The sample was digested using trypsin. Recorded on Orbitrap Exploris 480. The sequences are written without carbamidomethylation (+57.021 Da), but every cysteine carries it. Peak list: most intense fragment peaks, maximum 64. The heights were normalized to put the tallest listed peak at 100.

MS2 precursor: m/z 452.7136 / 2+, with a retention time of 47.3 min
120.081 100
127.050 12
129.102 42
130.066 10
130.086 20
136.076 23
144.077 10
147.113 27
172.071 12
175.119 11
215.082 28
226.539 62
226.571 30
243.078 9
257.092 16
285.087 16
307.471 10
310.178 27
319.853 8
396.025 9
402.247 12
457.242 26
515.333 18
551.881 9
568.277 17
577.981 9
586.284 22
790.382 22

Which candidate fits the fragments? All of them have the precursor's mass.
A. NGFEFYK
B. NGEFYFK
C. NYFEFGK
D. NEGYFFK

Answer: A (NGFEFYK).

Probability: 0.99
Explained peaks:
* 120.081 = immonium F
* 129.102 = y1-H2O+
* 147.113 = y1+
* 310.178 = y2+
* 457.242 = y3+
* 136.076 = immonium Y
* 790.382 = y6+
* 586.284 = y4+
* 130.086 = y1-NH3+
* 568.277 = y4-H2O+
* 172.071 = b2+
* 144.077 = a2+